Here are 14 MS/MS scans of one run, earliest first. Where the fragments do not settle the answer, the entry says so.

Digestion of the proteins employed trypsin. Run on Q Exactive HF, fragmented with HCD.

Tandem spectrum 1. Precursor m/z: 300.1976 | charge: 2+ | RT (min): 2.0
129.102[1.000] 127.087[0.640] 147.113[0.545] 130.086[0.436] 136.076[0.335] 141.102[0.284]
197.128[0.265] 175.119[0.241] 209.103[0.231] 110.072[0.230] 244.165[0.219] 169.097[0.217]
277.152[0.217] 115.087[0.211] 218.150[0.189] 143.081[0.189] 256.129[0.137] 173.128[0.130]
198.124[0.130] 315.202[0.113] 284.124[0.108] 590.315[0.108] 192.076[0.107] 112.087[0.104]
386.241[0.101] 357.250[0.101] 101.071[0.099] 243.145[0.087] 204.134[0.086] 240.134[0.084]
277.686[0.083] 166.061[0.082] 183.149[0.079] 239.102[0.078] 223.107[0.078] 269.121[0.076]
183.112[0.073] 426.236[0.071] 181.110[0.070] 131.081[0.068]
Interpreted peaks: none made
Leading candidate: none found

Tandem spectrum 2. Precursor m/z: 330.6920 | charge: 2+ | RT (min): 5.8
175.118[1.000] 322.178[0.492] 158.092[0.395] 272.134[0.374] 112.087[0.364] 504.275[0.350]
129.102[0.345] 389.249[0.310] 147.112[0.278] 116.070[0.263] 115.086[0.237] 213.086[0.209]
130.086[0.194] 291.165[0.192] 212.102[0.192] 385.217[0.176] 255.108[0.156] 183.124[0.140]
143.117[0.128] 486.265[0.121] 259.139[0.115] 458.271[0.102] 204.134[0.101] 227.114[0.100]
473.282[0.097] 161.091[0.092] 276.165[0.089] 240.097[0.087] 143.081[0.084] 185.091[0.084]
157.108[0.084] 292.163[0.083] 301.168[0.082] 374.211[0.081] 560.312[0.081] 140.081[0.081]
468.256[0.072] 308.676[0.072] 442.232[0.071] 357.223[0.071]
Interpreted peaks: none made
Leading candidate: no reliable match

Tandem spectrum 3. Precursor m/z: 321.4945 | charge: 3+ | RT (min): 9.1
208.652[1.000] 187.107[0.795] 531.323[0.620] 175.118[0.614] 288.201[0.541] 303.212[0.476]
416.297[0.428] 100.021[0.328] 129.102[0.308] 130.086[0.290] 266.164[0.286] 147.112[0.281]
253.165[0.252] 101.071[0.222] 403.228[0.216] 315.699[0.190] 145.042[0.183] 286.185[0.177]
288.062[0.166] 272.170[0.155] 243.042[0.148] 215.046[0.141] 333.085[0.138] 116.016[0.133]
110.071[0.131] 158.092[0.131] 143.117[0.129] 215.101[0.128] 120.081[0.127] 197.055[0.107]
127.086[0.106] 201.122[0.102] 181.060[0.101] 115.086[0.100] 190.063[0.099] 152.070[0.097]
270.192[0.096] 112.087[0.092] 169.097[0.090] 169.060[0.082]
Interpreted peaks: none made
Leading candidate: no peptide assigned

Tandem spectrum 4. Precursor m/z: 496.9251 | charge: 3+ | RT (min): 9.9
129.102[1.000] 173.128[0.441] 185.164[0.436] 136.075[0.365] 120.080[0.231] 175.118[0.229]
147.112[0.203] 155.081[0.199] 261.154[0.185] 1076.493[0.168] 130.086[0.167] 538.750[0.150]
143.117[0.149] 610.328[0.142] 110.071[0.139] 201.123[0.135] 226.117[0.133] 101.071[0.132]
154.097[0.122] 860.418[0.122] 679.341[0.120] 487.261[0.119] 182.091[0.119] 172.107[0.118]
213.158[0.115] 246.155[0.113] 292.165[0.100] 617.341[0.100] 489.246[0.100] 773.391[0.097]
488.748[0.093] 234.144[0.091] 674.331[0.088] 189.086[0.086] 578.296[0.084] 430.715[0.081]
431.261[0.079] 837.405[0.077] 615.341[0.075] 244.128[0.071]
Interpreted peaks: none made
Leading candidate: unassigned

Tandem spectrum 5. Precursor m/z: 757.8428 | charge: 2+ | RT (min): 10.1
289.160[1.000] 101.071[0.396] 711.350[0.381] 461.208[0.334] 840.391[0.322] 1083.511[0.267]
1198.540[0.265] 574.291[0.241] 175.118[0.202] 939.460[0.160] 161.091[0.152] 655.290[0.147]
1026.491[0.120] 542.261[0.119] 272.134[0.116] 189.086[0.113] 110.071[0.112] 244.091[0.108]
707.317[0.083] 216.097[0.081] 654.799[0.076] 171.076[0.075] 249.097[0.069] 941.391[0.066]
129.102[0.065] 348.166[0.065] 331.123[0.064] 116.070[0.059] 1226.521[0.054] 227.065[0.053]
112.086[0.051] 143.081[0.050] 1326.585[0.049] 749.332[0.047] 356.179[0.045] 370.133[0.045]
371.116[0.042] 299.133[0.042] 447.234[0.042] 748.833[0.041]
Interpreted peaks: none made
Leading candidate: unassigned

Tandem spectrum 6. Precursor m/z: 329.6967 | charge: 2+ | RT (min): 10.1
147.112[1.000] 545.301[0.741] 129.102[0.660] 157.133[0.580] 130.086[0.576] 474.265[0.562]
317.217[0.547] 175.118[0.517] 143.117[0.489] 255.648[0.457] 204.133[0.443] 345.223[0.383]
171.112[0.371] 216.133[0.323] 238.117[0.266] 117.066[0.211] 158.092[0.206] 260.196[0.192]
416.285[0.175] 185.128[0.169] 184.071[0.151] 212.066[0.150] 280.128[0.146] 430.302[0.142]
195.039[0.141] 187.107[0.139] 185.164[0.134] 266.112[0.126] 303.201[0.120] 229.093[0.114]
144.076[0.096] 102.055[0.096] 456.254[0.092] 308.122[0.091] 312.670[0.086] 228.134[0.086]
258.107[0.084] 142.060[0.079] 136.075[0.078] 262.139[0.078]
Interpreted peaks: none made
Leading candidate: no peptide assigned

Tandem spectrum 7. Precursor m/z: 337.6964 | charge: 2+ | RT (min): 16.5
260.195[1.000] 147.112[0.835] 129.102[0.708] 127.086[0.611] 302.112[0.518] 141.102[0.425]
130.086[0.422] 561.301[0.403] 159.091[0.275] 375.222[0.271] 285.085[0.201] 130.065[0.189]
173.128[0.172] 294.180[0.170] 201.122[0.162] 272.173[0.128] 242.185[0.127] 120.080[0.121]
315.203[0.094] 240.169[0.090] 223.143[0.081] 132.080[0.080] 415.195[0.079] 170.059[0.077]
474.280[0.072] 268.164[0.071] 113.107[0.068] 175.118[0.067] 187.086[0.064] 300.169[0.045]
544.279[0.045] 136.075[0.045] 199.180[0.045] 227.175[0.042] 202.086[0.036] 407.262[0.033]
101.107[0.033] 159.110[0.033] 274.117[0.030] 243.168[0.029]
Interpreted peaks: none made
Leading candidate: no reliable match

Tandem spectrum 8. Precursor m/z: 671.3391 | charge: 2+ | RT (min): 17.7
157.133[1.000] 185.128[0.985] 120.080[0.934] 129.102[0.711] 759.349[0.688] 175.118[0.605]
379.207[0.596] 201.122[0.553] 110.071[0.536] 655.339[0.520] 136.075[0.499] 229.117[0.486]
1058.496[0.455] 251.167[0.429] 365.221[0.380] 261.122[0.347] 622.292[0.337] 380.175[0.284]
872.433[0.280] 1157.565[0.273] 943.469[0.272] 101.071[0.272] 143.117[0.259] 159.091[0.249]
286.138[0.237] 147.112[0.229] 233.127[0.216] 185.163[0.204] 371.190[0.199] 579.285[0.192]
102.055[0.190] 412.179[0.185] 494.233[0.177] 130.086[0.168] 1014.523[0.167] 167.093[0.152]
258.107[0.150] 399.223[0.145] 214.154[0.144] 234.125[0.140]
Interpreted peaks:
- 175.118: y1
- 872.433: y9
- 943.469: y10
- 1058.496: y11
- 1157.565: y12
- 579.285: y12 2+
- 185.128: b2
- 399.223: b4
- 157.133: a2
- 101.071: imm. Q
Leading candidate: IAVDAGAPASDQAR
P(correct): 0.85
Molecular formula: C55H92N18O21; Error: -3.6 ppm; Backbone bonds with an ion: 5 of 13

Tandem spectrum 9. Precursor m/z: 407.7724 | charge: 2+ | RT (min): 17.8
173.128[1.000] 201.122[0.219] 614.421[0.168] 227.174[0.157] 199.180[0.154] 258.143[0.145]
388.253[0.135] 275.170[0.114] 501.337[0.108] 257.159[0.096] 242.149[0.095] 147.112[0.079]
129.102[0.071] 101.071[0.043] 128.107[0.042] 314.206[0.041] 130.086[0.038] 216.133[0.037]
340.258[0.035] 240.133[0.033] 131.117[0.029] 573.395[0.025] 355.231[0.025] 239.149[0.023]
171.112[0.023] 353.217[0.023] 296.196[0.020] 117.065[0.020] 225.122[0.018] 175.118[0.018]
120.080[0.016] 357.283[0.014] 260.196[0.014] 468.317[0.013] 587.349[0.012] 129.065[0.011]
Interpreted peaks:
- 147.112: y1
- 275.170: y2
- 388.253: y3
- 501.337: y4
- 614.421: y5
- 201.122: b2
- 314.206: b3
- 129.102: y1-H2O
- 130.086: y1-NH3
- 257.159: y2-H2O
- 258.143: y2-NH3
- 296.196: b3-H2O
- 173.128: a2
- 199.180: int(LL-CO)
- 227.174: int(LL)
- 242.149: int(LQ)
- 340.258: int(LLL)
- 355.231: int(LLQ)
- 468.317: int(LLLQ)
- 101.071: imm. Q
Leading candidate: SLLLLQK
P(correct): 0.80

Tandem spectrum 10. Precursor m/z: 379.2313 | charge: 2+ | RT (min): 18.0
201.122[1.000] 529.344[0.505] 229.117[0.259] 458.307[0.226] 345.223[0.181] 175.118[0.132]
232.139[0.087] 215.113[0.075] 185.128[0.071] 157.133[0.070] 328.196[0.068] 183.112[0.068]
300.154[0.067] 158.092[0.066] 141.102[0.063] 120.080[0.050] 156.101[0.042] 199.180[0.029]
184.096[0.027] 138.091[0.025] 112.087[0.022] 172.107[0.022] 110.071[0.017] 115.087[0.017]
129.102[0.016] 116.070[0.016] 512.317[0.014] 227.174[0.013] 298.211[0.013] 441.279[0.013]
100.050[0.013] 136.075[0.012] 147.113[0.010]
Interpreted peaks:
- 175.118: y1
- 232.139: y2
- 345.223: y3
- 458.307: y4
- 529.344: y5
- 229.117: b2
- 300.154: b3
- 158.092: y1-NH3
- 215.113: y2-NH3
- 328.196: y3-NH3
- 441.279: y4-NH3
- 512.317: y5-NH3
- 201.122: a2
- 157.133: int(LA-CO)
- 185.128: int(LA)
- 199.180: int(LL-CO)
- 227.174: int(LL)
- 298.211: int(LAL)
- 112.087: imm. R-NH3
Leading candidate: DLALLGR
P(correct): 0.80

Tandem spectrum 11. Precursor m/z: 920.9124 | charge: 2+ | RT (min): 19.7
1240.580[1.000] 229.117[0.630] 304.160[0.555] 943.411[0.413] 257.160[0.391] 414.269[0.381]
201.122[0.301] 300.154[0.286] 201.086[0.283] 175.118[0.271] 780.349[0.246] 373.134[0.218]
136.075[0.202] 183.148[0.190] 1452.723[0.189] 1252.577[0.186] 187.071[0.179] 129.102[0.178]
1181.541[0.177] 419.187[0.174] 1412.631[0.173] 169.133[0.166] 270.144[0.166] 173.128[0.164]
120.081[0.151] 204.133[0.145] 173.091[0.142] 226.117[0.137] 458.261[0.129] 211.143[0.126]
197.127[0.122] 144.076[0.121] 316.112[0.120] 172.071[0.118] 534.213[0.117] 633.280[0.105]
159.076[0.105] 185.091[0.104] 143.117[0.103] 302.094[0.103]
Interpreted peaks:
- 175.118: y1
- 304.160: y2
- 1240.580: y11
- 187.071: b2
- 316.112: b3
- 373.134: b4
- 159.076: a2
- 226.117: int(APG)
Leading candidate: DAEGDLQPPC(+57.02)APGTQER
P(correct): 0.45

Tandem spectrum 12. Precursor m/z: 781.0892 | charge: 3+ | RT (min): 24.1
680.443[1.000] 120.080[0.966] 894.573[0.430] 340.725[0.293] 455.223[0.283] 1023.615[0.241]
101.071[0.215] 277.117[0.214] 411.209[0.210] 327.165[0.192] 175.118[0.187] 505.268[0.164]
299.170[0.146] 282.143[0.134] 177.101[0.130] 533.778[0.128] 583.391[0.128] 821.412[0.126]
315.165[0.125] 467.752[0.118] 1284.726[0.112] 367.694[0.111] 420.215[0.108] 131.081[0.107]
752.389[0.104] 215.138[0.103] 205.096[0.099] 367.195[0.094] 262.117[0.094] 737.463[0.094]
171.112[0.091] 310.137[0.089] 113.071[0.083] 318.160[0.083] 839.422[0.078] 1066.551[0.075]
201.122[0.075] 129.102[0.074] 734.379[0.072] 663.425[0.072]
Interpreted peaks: none made
Leading candidate: no peptide assigned

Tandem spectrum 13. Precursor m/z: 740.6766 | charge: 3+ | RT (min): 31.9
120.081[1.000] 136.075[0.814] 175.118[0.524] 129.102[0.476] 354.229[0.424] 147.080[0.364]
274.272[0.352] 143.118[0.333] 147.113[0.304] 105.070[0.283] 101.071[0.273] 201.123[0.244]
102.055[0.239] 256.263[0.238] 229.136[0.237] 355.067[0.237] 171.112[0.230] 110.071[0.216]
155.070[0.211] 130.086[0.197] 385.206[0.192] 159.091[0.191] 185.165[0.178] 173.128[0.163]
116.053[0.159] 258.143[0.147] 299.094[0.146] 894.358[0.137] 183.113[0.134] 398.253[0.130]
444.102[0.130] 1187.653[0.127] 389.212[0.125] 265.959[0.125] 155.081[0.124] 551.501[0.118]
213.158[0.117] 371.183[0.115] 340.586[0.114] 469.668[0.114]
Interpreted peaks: none made
Leading candidate: no peptide assigned

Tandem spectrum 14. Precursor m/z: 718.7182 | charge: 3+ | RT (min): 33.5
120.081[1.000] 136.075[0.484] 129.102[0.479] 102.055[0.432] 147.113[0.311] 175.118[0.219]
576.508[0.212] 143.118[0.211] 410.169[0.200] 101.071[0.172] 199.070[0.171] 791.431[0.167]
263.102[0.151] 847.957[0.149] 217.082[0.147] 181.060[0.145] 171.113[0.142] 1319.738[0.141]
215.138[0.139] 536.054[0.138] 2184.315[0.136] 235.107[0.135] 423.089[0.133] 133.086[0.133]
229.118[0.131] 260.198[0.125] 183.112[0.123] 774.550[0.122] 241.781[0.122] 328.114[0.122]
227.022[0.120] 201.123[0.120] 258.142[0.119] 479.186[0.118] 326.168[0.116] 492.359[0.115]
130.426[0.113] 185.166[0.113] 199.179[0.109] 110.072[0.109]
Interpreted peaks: none made
Leading candidate: unassigned